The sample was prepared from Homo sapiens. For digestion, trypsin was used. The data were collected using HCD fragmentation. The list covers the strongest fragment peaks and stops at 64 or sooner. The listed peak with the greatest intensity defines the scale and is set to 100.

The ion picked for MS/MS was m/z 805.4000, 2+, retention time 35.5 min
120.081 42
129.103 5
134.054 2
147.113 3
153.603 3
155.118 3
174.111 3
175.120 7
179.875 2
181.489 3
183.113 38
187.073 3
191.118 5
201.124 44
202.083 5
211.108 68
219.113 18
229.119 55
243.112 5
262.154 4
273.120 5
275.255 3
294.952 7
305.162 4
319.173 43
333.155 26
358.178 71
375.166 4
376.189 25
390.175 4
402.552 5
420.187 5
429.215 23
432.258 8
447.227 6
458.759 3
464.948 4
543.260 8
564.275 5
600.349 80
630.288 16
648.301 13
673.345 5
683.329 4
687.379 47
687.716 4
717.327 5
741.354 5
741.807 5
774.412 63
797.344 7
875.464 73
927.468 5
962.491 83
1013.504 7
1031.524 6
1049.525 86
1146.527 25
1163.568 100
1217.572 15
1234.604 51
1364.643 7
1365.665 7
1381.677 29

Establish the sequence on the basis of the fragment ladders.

Converting the precursor at m/z 805.4000 (2+) to neutral mass gives 1608.785 Da.

For the y series, read from the C-terminus and start from water plus a proton (19.018):
y1 175.120: +156.102 = R
y2 262.154: +87.034 = S
y3 319.173: +57.019 = G
y4 432.258: +113.085 = L/I
y6 600.349: +168.091 = a gap that may be A + P (this step gives no order)
y7 687.379: +87.030 = S
y8 774.412: +87.033 = S
y9 875.464: +101.052 = T
y10 962.491: +87.027 = S
y11 1049.525: +87.034 = S
y12 1163.568: +114.043 = N
y13 1234.604: +71.036 = A
y14 1381.677: +147.073 = F
Gap between the last y ion and the whole peptide (MH+): 228.12 = a gap that may be D + L/I, or E + V (this step gives no order)

b series, N-terminal end first, starting from the mass of a proton (1.007):
b2 229.119: +228.112 = a gap that may be D + L/I, or E + V, or M + P (this step gives no order)
b3 376.189: +147.070 = F
b4 447.227: +71.038 = A
b6 648.301: +201.074 = a gap that may be N + S (this step gives no order)

Partial sequence: (228.112 Da)FANSSTSS(168.091 Da)LGSR. L stands for leucine or isoleucine, which have the same mass.

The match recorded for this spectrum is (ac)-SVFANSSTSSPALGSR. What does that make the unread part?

The gap of 228.112 is (ac)-SV, calculated 228.111.
The gap of 168.091 is PA, calculated 168.090.
Its calculated mass is 1608.774 Da, and the precursor gives 1608.785.

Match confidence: 0.99
Matched peaks: imm. F 120.081, y1 175.120, internal-FA-CO 191.118, a2 201.124, internal-NS 202.083, b2-H2O 211.108, internal-FA 219.113, b2 229.119, y2 262.154, internal-ANS 273.120, y3 319.173, internal-FAN 333.155, b3-H2O 358.178, b3 376.189, internal-FANS 420.187, b4-H2O 429.215, y4 432.258, b4 447.227, b5-H2O 543.260, y6 600.349, b6-H2O 630.288, b6 648.301, y7 687.379, b7-H2O 717.327, y8 774.412, y9 875.464, y10 962.491, y11-H2O 1031.524, y11 1049.525, y12 1163.568, y13-NH3 1217.572, y13 1234.604, y14-NH3 1364.643, y14 1381.677